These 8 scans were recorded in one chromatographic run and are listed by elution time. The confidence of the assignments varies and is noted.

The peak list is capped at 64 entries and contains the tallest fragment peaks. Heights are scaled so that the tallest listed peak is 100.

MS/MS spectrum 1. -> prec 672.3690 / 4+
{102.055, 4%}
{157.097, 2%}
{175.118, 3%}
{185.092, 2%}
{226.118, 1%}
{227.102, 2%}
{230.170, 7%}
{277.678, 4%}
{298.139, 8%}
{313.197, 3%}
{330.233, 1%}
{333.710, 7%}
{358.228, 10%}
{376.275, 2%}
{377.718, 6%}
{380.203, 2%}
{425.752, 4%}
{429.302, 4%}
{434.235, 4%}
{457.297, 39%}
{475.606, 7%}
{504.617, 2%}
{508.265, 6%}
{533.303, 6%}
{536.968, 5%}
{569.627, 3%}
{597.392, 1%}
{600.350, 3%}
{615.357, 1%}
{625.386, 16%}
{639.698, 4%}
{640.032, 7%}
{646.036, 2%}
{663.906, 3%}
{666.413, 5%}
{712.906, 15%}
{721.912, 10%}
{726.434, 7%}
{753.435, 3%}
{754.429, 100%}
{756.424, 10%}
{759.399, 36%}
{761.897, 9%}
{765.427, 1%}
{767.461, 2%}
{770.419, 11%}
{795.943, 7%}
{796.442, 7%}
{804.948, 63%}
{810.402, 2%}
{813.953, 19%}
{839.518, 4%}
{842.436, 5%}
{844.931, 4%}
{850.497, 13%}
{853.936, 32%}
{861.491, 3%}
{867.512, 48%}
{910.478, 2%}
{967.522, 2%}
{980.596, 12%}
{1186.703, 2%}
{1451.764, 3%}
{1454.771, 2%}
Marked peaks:
175.118 → y1+
434.235 → y4+
533.303 → y5+
759.399 → y7+
380.203 → y7++
761.897 → y11++
508.265 → y11+++
853.936 → y13++
569.627 → y13+++
910.478 → y14++
358.228 → b1+
457.297 → b2+
625.386 → b4+
754.429 → b5+
867.512 → b6+
980.596 → b7+
842.436 → y8-H3PO4+
600.350 → y9-H3PO4++
712.906 → y11-H3PO4++
756.424 → y12-H3PO4++
804.948 → y13-H3PO4++
844.931 → y13-H2O++
861.491 → y14-H3PO4++
330.233 → a1+
429.302 → a2+
597.392 → a4+
726.434 → a5+
839.518 → a6+
157.097 → int(PS-CO)
185.092 → int(PS)
226.118 → int(PQ)
227.102 → int(PE)
298.139 → int(PAE)
767.461 → int(PSPQK(tmt))
102.055 → E immonium
230.170 → whole tag
Proposed peptide: (tmt)-QVPAEILPSPQK(tmt)T(ph)PEVTASR (confidence 99%)
Modifications: a TMT 6/10/11-plex tag on the N-terminus, a TMT 6/10/11-plex tag on K12 and phosphorylation on T13; Cleavages seen: 11 of 19; Source protein: Nascent polypeptide-associated complex subunit alpha, muscle-specific form (Naca, P70670); Residues the ladder does not order: P3-A4, P8-S9, P10-T13, P14-E15, T17-S19

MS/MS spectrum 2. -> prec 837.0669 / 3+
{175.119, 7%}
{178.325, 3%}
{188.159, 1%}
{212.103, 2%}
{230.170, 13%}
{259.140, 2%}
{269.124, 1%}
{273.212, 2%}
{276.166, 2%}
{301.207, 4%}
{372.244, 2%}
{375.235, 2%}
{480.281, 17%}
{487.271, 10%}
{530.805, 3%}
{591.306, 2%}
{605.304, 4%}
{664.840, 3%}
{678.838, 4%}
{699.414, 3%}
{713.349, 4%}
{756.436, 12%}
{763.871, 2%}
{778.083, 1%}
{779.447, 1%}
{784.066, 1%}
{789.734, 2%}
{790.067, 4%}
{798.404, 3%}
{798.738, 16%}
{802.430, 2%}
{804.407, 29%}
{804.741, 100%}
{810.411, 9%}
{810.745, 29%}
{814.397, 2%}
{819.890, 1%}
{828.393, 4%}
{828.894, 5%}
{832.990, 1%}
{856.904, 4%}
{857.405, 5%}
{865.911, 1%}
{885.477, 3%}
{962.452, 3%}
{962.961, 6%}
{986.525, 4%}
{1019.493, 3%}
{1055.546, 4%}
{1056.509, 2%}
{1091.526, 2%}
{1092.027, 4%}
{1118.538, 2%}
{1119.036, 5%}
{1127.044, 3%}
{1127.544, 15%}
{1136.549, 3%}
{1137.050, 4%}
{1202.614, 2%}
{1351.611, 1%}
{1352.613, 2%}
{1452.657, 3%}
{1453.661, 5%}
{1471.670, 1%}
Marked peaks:
175.119 → y1+
276.166 → y2+
375.235 → y3+
699.414 → y6+
756.436 → y7+
885.477 → y8+
986.525 → y9+
301.207 → b1+
372.244 → b2+
487.271 → b3+
480.281 → b5++
530.805 → b6++
605.304 → b7++
678.838 → b8++
259.140 → y2-NH3+
1055.546 → y10-H3PO4+
1202.614 → y11-H3PO4+
1351.611 → y12-H3PO4+
1452.657 → y13-H3PO4+
713.349 → b9-H3PO4++
763.871 → b10-H3PO4++
828.393 → b11-H3PO4++
856.904 → b12-H3PO4++
962.452 → b14-H3PO4++
273.212 → a1+
804.407 → p-H3PO4+++
269.124 → int(GPN)
230.170 → whole tag
828.894 → b11-H3PO4++ 13C
857.405 → b12-H3PO4++ 13C
962.961 → b14-H3PO4++ 13C
1352.613 → y12-H3PO4+ 13C
1453.661 → y13-H3PO4+ 13C
Proposed peptide: (tmt)-AADK(tmt)DTC(mmts)FS(ph)TEGPNLVTR (confidence 99%)
Modifications: a TMT 6/10/11-plex tag on the N-terminus, a TMT 6/10/11-plex tag on K4, methylthio (MMTS) blocking on C7 and phosphorylation on S9; Cleavages seen: 14 of 17; Source protein: Albumin (Alb, P07724); Residues the ladder does not order: K4-D5, P13-L15

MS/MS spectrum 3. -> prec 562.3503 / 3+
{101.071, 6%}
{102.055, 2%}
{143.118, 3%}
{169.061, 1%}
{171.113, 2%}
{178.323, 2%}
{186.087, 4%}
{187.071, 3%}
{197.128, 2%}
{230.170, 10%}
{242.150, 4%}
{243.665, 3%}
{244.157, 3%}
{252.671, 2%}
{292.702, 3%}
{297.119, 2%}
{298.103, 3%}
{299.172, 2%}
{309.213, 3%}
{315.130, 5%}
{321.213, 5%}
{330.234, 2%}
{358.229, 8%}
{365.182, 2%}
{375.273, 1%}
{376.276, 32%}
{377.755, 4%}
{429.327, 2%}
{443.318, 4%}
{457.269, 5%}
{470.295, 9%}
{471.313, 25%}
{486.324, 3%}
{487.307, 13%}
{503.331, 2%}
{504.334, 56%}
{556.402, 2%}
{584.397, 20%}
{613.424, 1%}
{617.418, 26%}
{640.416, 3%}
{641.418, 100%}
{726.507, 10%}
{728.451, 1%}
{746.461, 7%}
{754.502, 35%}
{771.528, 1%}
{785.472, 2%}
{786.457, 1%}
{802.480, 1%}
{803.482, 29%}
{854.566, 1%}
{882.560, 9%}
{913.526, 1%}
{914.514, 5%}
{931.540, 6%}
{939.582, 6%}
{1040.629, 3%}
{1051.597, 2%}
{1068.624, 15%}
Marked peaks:
376.276 → y1+
504.334 → y2+
252.671 → y2++
617.418 → y3+
309.213 → y3++
746.461 → y4+
803.482 → y5+
931.540 → y6+
358.229 → b2+
471.313 → b3+
584.397 → b4+
641.418 → b5+
754.502 → b6+
882.560 → b7+
939.582 → b8+
1068.624 → b9+
486.324 → y2-H2O+
487.307 → y2-NH3+
244.157 → y2-NH3++
728.451 → y4-H2O+
785.472 → y5-H2O+
786.457 → y5-NH3+
913.526 → y6-H2O+
914.514 → y6-NH3+
457.269 → y6-H2O++
1051.597 → b9-NH3+
330.234 → a2+
443.318 → a3+
556.402 → a4+
613.424 → a5+
726.507 → a6+
854.566 → a7+
1040.629 → a9+
143.118 → int(LG-CO)
169.061 → int(GE-H2O)
171.113 → int(LG)
186.087 → int(QG)
187.071 → int(GE)
242.150 → int(IQ)
297.119 → int(QGE-H2O)
299.172 → int(GIQ)
315.130 → int(QGE)
101.071 → Q immonium
102.055 → E immonium
230.170 → whole tag
Proposed peptide: (tmt)-GAILGIQGEIQK(tmt) (confidence 99%)
Modifications: a TMT 6/10/11-plex tag on the N-terminus and a TMT 6/10/11-plex tag on K12; Cleavages seen: 10 of 11; Source protein: Alpha-actinin-3 (Actn3, O88990); Residues the ladder does not order: G1-A2

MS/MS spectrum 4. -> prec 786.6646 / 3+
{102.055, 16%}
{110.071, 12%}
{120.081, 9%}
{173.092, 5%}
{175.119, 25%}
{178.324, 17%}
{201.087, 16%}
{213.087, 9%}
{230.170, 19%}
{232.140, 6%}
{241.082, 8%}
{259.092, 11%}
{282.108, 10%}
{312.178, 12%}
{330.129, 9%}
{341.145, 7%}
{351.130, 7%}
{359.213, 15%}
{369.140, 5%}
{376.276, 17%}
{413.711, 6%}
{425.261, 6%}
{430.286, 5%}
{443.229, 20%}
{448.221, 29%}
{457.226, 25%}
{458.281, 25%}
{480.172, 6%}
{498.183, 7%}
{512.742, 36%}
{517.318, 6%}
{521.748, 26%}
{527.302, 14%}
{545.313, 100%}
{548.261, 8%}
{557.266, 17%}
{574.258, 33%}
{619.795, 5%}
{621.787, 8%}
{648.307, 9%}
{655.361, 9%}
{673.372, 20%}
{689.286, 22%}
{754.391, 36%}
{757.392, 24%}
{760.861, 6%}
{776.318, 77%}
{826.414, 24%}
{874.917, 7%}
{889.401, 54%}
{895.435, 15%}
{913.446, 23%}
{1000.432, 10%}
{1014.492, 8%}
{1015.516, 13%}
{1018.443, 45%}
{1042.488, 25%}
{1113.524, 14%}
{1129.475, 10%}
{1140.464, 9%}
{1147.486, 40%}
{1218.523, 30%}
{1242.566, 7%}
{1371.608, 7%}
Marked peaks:
175.119 → y1+
312.178 → y2+
425.261 → y3+
574.258 → y4+
689.286 → y5+
776.318 → y6+
889.401 → y7+
1018.443 → y8+
1147.486 → y9+
1218.523 → y10+
359.213 → b1+
458.281 → b2+
545.313 → b3+
757.392 → b5+
1140.464 → b8+
1000.432 → y8-H2O+
1129.475 → y9-H2O+
527.302 → b3-H2O+
826.414 → b6-H3PO4+
913.446 → b7-H3PO4+
1042.488 → b8-H3PO4+
1113.524 → b9-H3PO4+
1242.566 → b10-H3PO4+
1371.608 → b11-H3PO4+
430.286 → a2+
517.318 → a3+
173.092 → int(EA-CO)
201.087 → int(EA)
213.087 → int(PD)
241.082 → int(EE-H2O)
259.092 → int(EE)
330.129 → int(EAE)
102.055 → E immonium
110.071 → H immonium
230.170 → whole tag
Proposed peptide: (tmt)-EVSPDS(ph)SEAEELSDC(mmts)LHR (confidence 85%) / (tmt)-EVSPDSS(ph)EAEELSDC(mmts)LHR (confidence 10%)
Same sequence; the site is what is uncertain.
Modifications: a TMT 6/10/11-plex tag on the N-terminus, phosphorylation on S6 and methylthio (MMTS) blocking on C15; Cleavages seen: 14 of 17; Source protein: Chloride channel CLIC-like protein 1 (Clcc1, Q99LI2); Residues the ladder does not order: P4-D5, S6-E8

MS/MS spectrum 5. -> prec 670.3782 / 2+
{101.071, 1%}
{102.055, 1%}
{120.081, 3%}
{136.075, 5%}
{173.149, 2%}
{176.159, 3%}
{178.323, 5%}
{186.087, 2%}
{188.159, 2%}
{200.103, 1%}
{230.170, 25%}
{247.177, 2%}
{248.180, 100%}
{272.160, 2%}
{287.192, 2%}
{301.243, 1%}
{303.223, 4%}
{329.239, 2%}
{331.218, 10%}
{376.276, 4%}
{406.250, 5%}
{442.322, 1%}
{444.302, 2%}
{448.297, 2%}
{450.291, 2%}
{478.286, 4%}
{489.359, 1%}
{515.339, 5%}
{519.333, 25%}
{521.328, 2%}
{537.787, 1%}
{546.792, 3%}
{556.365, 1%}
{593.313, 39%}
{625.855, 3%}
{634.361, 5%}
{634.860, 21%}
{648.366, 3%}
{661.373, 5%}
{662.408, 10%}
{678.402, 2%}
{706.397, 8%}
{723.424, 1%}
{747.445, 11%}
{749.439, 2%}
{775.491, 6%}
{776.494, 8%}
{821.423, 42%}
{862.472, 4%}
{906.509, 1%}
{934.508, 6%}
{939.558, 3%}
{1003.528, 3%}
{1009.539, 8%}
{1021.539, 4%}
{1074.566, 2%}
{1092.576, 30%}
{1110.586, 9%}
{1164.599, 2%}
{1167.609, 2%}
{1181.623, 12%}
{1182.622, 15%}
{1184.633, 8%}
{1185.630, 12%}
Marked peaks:
376.276 → y1+
634.361 → y3+
747.445 → y4+
862.472 → y5+
1009.539 → y6+
331.218 → b1+
478.286 → b2+
593.313 → b3+
706.397 → b4+
303.223 → a1+
450.291 → a2+
678.402 → a4+
661.373 → p-H2O++
102.055 → E immonium
120.081 → F immonium
230.170 → whole tag
Proposed peptide: (tmt)-TFDLEEK(tmt) (confidence 90%)
Modifications: a TMT 6/10/11-plex tag on the N-terminus and a TMT 6/10/11-plex tag on K7; Cleavages seen: 5 of 6; Residues the ladder does not order: none

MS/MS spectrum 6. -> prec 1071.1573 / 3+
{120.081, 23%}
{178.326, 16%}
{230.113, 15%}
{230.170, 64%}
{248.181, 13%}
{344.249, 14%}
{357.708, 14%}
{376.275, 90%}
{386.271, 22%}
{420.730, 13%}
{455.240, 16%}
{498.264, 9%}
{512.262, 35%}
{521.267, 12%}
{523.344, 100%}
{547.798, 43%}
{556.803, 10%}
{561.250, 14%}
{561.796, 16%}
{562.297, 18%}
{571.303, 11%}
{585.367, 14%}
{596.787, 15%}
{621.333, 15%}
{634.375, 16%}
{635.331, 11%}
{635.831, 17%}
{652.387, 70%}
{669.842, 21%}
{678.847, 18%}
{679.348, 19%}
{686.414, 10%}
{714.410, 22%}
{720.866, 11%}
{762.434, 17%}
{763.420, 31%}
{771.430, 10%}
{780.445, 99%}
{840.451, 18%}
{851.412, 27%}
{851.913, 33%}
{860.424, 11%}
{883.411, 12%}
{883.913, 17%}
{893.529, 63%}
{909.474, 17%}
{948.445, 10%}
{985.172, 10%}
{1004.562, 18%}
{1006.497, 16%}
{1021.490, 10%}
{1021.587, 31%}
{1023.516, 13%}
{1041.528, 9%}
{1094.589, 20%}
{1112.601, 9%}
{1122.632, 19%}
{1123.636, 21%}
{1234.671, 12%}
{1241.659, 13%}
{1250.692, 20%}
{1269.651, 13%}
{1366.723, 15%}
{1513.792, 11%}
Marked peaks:
376.275 → y1+
523.344 → y2+
652.387 → y3+
780.445 → y4+
893.529 → y5+
1021.587 → y6+
1122.632 → y7+
1250.692 → y8+
386.271 → b1+
585.367 → b4+
714.410 → b5+
357.708 → b5++
771.430 → b6+
634.375 → y3-H2O+
762.434 → y4-H2O+
763.420 → y4-NH3+
1004.562 → y6-NH3+
840.451 → b7-H3PO4+
420.730 → b7-H3PO4++
1041.528 → b9-H3PO4+
521.267 → b9-H3PO4++
561.250 → b9-H2O++
686.414 → a5+
230.113 → int(QT)
120.081 → F immonium
230.170 → whole tag
1123.636 → y7+ 13C
Proposed peptide: (tmt)-RAGAEGS(ph)SNVFS(ph)M(ox)FDQTQIQEFK(tmt) (confidence 90%) / (tmt)-RAGAEGS(ph)S(ph)NVFSM(ox)FDQTQIQEFK(tmt) (confidence 5%)
Same sequence; the site is what is uncertain.
Modifications: a TMT 6/10/11-plex tag on the N-terminus, phosphorylation on S7, phosphorylation on S12, oxidation on M13 and a TMT 6/10/11-plex tag on K23; Cleavages seen: 12 of 22; Source protein: Myosin regulatory light chain 11 (Myl11, P97457); Residues the ladder does not order: A2-A4, S7-D15

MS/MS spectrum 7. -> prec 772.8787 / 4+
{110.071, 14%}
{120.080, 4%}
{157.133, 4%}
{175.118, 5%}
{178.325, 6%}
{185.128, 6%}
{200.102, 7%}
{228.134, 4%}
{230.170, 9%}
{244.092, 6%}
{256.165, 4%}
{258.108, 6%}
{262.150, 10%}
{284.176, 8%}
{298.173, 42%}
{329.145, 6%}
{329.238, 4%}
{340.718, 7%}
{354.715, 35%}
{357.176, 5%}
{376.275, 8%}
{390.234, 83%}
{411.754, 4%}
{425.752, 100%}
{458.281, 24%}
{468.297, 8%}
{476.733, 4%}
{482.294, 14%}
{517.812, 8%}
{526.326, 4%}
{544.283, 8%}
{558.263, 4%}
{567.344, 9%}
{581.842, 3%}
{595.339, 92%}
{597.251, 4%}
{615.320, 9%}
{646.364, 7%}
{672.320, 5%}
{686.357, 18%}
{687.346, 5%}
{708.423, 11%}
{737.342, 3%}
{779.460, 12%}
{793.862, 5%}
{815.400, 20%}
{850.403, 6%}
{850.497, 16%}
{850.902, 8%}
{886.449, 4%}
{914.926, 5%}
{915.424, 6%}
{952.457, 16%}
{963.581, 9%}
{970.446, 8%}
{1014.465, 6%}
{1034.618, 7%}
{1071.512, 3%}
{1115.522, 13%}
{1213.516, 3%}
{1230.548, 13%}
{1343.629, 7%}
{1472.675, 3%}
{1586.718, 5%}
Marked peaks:
175.118 → y1+
262.150 → y2+
329.238 → b1+
458.281 → b2+
595.339 → b3+
298.173 → b3++
708.423 → b4+
354.715 → b4++
779.460 → b5+
390.234 → b5++
850.497 → b6+
425.752 → b6++
963.581 → b7+
482.294 → b7++
1034.618 → b8+
517.812 → b8++
581.842 → b9++
646.364 → b10++
544.283 → y5-H3PO4+
615.320 → y6-H3PO4+
686.357 → y7-H3PO4+
815.400 → y8-H3PO4+
952.457 → y9-H3PO4+
476.733 → y9-H3PO4++
1115.522 → y10-H3PO4+
558.263 → y10-H3PO4++
1230.548 → y11-H3PO4+
1343.629 → y12-H3PO4+
672.320 → y12-H3PO4++
1472.675 → y13-H3PO4+
1586.718 → y14-H3PO4+
793.862 → y14-H3PO4++
850.403 → y15-H3PO4++
914.926 → y16-H3PO4++
1014.465 → y18-H3PO4++
567.344 → a3+
157.133 → int(IA-CO)
185.128 → int(IA)
200.102 → int(AQ)
228.134 → int(LN)
244.092 → int(NE)
256.165 → int(IAA)
258.108 → int(QE)
329.145 → int(AQE)
357.176 → int(ELN)
110.071 → H immonium
230.170 → whole tag
850.902 → y15-H3PO4++ 13C
915.424 → y16-H3PO4++ 13C
Proposed peptide: (tmt)-VEHIAALAQELNELDYHEAAS(ph)VNSR (confidence 90%) / (tmt)-VEHIAALAQELNELDYHEAASVNS(ph)R (confidence 10%)
Same sequence; the site is what is uncertain.
Modifications: a TMT 6/10/11-plex tag on the N-terminus and phosphorylation on S21; Cleavages seen: 12 of 24; Source protein: Alpha-actinin-3 (Actn3, O88990); Residues the ladder does not order: L11-N23

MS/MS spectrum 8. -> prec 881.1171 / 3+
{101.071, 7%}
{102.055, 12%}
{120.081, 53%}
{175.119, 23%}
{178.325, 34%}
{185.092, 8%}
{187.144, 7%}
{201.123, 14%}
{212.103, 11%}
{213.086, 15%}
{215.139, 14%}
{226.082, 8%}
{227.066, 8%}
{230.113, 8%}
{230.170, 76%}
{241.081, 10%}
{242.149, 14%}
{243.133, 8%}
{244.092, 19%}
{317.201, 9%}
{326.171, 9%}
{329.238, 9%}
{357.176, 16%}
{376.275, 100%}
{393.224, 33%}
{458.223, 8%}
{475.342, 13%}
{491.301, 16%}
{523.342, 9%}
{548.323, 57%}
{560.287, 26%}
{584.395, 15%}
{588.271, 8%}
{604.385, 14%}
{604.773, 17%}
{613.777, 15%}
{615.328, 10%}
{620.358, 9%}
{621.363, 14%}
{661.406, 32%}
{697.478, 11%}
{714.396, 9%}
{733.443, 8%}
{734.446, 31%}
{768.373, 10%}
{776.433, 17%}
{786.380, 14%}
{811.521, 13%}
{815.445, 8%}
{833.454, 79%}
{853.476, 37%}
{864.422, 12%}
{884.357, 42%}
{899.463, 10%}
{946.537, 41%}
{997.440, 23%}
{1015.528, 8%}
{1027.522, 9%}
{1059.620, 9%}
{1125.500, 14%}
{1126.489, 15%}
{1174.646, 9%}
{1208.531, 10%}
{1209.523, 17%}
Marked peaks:
376.275 → y1+
491.301 → y2+
548.323 → y3+
661.406 → y4+
776.433 → y5+
833.454 → y6+
946.537 → y7+
1059.620 → y8+
1174.646 → y9+
317.201 → b1+
884.357 → b6+
997.440 → b7+
1125.500 → b8+
815.445 → y6-H2O+
560.287 → b4-H3PO4+
786.380 → b6-H3PO4+
899.463 → b7-H3PO4+
1027.522 → b8-H3PO4+
1208.531 → b9-H2O+
1209.523 → b9-NH3+
187.144 → int(TL-CO)
212.103 → int(QT-H2O)
215.139 → int(TL)
230.113 → int(QT)
242.149 → int(LQ)
243.133 → int(EL)
244.092 → int(QD)
357.176 → int(LQD)
458.223 → int(TLQD)
101.071 → Q immonium
102.055 → E immonium
230.170 → whole tag
Proposed peptide: (tmt)-SSSS(ph)PELQTLQDILGDLGDK(tmt) (confidence 70%) / (tmt)-SSS(ph)SPELQTLQDILGDLGDK(tmt) (confidence 20%) / (tmt)-SS(ph)SSPELQTLQDILGDLGDK(tmt) (confidence 10%)
Same sequence; the site is what is uncertain.
Source protein: Tuberin (Tsc2, Q61037)

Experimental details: The sample was taken from Mus musculus. Sample details: strain: C57BL/6J; material: quadriceps muscle; extract: TiO2 phosphopeptide enrichment (acetyl-lysine flow-through); sex: female; mixed groups: young, aged, aged + Corylin, pooled reference. Protease for the digest: trypsin. For these measurements the instrument was Orbitrap Fusion Lumos.